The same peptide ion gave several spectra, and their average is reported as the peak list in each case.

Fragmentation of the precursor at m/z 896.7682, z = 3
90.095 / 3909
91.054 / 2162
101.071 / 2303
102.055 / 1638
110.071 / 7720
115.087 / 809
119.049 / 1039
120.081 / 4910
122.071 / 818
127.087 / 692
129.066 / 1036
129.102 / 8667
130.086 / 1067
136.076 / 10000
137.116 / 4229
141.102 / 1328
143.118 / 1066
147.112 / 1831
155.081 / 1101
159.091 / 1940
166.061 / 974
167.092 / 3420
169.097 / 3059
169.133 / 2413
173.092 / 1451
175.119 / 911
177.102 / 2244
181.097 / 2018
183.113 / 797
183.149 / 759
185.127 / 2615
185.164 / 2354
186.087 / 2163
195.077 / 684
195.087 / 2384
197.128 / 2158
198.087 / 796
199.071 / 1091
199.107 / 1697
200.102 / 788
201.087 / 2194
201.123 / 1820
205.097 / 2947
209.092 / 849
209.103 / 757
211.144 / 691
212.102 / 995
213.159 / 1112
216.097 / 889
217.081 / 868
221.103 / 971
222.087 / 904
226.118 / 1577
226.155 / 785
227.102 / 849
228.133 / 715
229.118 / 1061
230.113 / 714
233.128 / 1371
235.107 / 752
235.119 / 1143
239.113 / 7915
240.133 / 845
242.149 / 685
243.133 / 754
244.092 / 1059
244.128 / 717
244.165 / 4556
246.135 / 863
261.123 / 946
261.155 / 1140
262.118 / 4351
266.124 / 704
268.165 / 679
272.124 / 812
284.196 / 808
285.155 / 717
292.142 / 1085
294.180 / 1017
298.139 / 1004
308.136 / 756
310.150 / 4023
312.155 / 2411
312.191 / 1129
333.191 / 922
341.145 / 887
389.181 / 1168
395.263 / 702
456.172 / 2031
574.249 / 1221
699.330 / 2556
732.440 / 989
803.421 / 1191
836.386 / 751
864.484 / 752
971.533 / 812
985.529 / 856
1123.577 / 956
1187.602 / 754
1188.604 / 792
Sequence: THAPVDFDTAVASTITSH(cam)DAGYINK (doubtful, 35%); THAPVDFDTAVASTITSHD(cam)AGYINK (doubtful, 10%); THAPVD(cam)FDTAVASTITSHDAGYINK (doubtful, 5%); THAPVDFD(cam)TAVASTITSHDAGYINK (doubtful, 5%)
Ion assignments (best match): immonium H at 110.071 | immonium F at 120.081 | y1-H2O at 129.102 | y1-NH3 at 130.086 | immonium Y at 136.076 | y1 at 147.112 | b2-H2O at 221.103 | b2 at 239.113 | internal-AVA at 242.149 | internal-DAG at 244.092 | y2-NH3 at 244.128 | y2 at 261.155 | internal-APV at 268.165 | b3-H2O at 292.142 | b3 at 310.150 | internal-PVD at 312.155 | internal-PVDFD at 574.249

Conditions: Species sampled: Escherichia coli. These are HCD spectra.